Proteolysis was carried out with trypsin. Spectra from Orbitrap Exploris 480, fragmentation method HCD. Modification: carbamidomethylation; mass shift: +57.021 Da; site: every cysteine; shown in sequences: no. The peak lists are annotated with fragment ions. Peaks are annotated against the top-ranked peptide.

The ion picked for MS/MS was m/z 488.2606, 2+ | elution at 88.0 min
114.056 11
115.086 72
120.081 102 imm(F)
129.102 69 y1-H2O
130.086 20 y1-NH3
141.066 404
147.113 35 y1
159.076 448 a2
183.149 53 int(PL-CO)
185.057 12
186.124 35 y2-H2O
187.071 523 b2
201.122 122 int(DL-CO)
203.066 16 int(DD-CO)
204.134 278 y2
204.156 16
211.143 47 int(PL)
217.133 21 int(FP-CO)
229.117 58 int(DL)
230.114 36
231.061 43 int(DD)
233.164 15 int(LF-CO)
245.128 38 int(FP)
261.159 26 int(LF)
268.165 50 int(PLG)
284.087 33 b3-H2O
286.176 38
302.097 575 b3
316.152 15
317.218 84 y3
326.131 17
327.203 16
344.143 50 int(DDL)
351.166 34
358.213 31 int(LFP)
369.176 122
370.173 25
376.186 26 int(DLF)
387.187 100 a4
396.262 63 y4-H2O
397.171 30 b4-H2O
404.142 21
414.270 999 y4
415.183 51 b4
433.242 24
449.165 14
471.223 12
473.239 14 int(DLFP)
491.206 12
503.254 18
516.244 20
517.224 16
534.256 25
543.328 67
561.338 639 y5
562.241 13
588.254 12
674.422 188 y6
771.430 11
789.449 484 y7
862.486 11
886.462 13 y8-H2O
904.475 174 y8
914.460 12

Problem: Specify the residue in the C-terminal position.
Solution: It is lysine (K).

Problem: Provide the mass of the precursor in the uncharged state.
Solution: 974.507 Da = 2 × (m/z − 1.00728).

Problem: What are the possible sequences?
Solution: ADDLFPLGK [high]

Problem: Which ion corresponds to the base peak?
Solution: The m/z 414.270 peak is y4, meaning the last 4 residues (PLGK), charge 1+.

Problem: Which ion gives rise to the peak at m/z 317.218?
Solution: m/z 317.218: y3, the last 3 residues (LGK), charge 1+.

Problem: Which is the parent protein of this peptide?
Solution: Fumarate hydratase class I (fumA, Q1MFT1, Rhizobium johnstonii), residues 2 to 10; it is shared, with other genes numbering 16.

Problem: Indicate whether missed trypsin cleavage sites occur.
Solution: None.